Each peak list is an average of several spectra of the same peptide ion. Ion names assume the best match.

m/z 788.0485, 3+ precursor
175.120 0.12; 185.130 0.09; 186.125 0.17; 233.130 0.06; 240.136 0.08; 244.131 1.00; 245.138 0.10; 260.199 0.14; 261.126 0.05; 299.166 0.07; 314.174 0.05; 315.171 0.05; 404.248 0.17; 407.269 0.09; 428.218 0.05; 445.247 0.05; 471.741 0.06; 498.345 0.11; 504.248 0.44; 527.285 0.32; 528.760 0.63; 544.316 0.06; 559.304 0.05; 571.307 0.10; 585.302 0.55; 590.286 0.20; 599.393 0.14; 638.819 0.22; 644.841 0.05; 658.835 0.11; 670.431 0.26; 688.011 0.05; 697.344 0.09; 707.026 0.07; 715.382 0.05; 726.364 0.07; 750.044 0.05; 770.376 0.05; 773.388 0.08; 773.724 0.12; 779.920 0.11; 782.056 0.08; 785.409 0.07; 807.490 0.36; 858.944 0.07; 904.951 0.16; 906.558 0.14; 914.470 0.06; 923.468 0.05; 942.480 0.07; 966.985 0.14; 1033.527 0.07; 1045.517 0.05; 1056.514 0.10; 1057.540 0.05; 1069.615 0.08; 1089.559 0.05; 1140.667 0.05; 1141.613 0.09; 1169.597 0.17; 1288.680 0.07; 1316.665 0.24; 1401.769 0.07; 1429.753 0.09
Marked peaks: {"175.12": "y1+ +R", "498.35": "y4+ +PLI", "599.39": "y5+ +T", "670.43": "y6+ +A", "807.49": "y7+ +H", "404.25": "y7++", "906.56": "y8+ +V", "1069.62": "y9+ +Y", "1140.67": "y10+ +A", "785.41": "y14++", "858.94": "y15++ +F", "923.47": "y16++ +E", "966.99": "y17++ +S", "914.47": "y16-H2O++", "782.06": "p-H2O+++"}
Proposed peptide: AEGK[Carboxy]SEFAENDAYVHATPLIR [0.99]
Theoretical neutral mass: 2361.1237 Da; Source protein: Dihydrolipoyllysine-residue acetyltransferase component of pyruvate dehydrogenase complex (aceF, P06959); Location: 314-334

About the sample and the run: Species of origin: Escherichia coli. MS2 fragmentation method: HCD.